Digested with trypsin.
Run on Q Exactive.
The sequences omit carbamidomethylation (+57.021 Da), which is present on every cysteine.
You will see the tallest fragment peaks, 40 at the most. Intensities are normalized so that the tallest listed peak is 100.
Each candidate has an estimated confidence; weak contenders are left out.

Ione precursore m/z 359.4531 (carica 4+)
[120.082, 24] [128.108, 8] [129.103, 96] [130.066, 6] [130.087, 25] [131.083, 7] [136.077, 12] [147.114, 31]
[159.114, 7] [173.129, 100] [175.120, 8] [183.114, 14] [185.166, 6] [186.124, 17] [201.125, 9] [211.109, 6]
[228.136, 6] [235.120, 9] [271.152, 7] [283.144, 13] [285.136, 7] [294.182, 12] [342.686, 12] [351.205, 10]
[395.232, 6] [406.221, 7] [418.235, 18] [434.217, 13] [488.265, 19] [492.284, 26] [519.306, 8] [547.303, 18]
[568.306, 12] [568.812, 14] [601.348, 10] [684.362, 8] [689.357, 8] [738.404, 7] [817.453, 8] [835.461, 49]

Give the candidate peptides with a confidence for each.
VSIDGKPHLHGFK
P(correct): 0.99

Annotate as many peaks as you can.
147.114 y1+
294.182 y2+
351.205 y3+
488.265 y4+
601.348 y5+
738.404 y6+
835.461 y7+
418.235 y7++
568.306 y10++
129.103 y1-H2O+
130.087 y1-NH3+
159.114 a2+
689.357 int(PHLHGF)
120.082 F immonium
568.812 y10++ iso1

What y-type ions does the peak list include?
y1, y2, y3, y4, y5, y6, y7 and y10.